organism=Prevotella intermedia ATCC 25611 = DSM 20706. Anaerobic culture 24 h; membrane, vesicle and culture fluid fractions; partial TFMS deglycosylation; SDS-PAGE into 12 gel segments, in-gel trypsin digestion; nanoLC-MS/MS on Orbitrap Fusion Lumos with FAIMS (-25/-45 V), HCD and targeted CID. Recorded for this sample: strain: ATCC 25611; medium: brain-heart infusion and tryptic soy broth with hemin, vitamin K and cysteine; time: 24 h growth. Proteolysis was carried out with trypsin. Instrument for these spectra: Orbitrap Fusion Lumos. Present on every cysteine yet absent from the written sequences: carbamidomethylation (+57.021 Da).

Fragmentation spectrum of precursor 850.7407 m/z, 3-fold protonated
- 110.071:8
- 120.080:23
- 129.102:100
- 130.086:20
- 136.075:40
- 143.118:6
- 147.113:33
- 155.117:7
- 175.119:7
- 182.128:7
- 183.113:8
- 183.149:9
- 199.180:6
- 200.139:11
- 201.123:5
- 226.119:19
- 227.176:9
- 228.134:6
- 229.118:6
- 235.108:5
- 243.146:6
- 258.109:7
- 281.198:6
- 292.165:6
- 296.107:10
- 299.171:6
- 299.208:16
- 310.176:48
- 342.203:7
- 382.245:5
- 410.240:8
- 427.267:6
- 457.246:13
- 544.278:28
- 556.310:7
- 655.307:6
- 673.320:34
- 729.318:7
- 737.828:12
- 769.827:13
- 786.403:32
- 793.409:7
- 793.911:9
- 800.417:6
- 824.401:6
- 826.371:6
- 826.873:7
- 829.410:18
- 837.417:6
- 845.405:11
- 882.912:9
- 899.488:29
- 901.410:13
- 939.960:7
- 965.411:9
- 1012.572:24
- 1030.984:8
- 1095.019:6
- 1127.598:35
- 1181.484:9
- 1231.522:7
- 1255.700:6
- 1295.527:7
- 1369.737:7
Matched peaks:
ion	m/z
y1	147.113
y2	310.176
y3	457.246
y4	544.278
y5	673.320
y6	786.403
y7	899.488
y8	1012.572
y9	1127.598
y10	1255.700
y11	1369.737
y13++	793.409
b2	200.139
b3	299.208
b4	427.267
b5	556.310
b8	965.411
b10	1181.484
b11	1295.527
b13++	769.827
b14++	826.371
b15++	882.912
y1-H2O	129.102
y1-NH3	130.086
y2-H2O	292.165
y5-H2O	655.307
b2-H2O	182.128
b2-NH3	183.113
b3-H2O	281.198
b4-NH3	410.240
b8-CH4SO	901.410
b11-CH4SO	1231.522
p-CH4SO+++	829.410
int(LL-CO)	199.180
int(DL-CO)	201.123
int(LL)	227.176
int(VQ)	228.134
int(DL)	229.118
int(SF)	235.108
int(NK)	243.146
int(QE)	258.109
int(AVQ)	299.171
int(DLL)	342.203
Imm-F	120.080
Imm-Y	136.075
y13++ isotope	793.911
b14++ isotope	826.873
Match: KAVQEM[Oxidation]M[Oxidation]DSENKDLLIESFYK
How sure: 0.99
Modifications: oxidation on M6 and oxidation on M7; Molecular formula: C110H176N26O39S2; Error: -1.0 ppm; Cleavages seen: 16 of 20; Observed mass: 2549.200 Da; Order not fixed by the main ion series: K1-A2, M6-D8, S9-E10